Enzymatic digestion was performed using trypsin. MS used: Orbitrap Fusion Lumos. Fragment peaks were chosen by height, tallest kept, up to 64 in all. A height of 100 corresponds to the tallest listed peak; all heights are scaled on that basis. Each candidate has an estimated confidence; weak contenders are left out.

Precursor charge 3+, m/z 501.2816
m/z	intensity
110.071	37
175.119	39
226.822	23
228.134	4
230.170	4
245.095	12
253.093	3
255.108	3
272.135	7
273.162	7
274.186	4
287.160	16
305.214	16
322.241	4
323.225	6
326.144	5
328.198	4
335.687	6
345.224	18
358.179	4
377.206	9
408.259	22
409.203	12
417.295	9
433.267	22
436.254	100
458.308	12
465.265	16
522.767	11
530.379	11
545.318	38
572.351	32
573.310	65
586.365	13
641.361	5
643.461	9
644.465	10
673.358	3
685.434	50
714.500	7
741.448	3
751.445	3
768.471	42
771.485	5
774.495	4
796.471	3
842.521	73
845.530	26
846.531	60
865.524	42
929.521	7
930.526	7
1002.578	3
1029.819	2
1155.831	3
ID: [TMTpro]-MHPM[Oxidation]LNIAVR
Estimated confidence: 0.99
Molecular formula: C59[13C]7H113N17[15N]2O16S2
Intensity explained: 67%
Backbone bonds with an ion: 9 of 9
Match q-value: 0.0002
Peak labels: 110.071 immonium H, 175.119 y1, 228.134 internal LN, 245.095 internal PM[Oxidation], 274.186 y2, 287.160 b2^2+, 305.214 cleaved tag, 328.198 y3-NH3, 335.687 b3^2+, 345.224 y3, 358.179 internal PM[Oxidation]L, 408.259 a1, 409.203 b4^2+, 433.267 y8-CH4SO^2+, 436.254 b1, 458.308 y4, 465.265 y8^2+, 522.767 b6^2+, 545.318 a2, 572.351 y5, 573.310 b2, 685.434 y6, 768.471 y7-CH4SO, 865.524 y8-CH4SO, 929.521 y8, 930.526 y8 13C, 1002.578 y9-CH4SO